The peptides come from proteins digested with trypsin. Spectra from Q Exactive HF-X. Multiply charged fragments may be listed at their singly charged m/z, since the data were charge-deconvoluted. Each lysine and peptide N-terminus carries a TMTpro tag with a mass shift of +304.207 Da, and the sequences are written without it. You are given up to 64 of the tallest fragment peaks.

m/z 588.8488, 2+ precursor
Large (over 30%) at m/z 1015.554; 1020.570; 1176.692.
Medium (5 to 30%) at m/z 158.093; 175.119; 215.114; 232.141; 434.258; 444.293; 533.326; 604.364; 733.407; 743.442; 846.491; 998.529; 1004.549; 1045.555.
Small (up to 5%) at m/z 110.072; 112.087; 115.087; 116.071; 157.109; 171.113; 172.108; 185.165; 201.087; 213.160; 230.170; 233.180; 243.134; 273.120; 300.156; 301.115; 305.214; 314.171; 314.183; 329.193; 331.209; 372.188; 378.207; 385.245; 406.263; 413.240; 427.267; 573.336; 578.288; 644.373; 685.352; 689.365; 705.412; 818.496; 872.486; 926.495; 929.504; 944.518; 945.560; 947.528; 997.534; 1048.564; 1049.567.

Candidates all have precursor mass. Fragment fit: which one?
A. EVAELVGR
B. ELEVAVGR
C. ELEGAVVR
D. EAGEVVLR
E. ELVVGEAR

A (EVAELVGR).

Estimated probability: 0.99
Ions assigned: {"immonium R-NH3": 112.087, "y1-H2O": 157.109, "y1-NH3": 158.093, "y1": 175.119, "y2-NH3": 215.114, "y2": 232.141, "internal VAE": 300.156, "cleaved tag": 305.214, "internal AEL": 314.171, "y3-NH3": 314.183, "y3": 331.209, "a1": 406.263, "internal VAEL": 413.240, "y4-NH3": 427.267, "b1": 434.258, "y4": 444.293, "b2": 533.326, "y5": 573.336, "b3": 604.364, "y6": 644.373, "a4": 705.412, "b4": 733.407, "y7": 743.442, "a5": 818.496, "b5": 846.491, "b6": 945.560, "precursor": 1176.692}